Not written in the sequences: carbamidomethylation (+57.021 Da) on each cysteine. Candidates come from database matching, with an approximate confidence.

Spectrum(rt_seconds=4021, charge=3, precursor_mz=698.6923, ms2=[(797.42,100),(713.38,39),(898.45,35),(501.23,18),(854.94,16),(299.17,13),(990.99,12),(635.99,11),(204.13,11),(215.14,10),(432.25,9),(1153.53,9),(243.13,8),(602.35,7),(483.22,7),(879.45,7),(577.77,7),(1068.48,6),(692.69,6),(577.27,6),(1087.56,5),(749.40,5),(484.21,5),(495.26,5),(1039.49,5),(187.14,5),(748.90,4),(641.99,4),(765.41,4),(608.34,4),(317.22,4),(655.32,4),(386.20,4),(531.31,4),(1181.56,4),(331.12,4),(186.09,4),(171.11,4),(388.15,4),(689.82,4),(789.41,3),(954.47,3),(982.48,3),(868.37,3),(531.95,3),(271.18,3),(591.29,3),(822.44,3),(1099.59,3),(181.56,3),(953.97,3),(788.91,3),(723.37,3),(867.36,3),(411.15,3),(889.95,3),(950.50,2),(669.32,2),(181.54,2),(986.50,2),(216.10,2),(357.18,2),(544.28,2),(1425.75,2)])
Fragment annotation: no ion series assigned
Interpretation: unidentified
Observed mass: 2093.055 Da

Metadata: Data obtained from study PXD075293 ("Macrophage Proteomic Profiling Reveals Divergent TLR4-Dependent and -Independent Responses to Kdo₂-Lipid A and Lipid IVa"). The sample derives from Mus musculus. Urea lysis, TCEP reduction, iodoacetamide alkylation, overnight trypsin digestion, C18 ZipTip desalting; nano-LC C18 50 cm column, 190 min gradient, Orbitrap Fusion Eclipse, positive mode, data-dependent HCD, label-free. Sample conditions: strain: immortalized bone-marrow-derived macrophages (iBMDM); material: cells; genotype: wild type; treatment: Pam3CSK4 priming then transfected Kdo2-lipid A (double stimulation); time: 6 h priming then 24 h transfection. Enzyme used for proteolysis: trypsin. These are HCD spectra.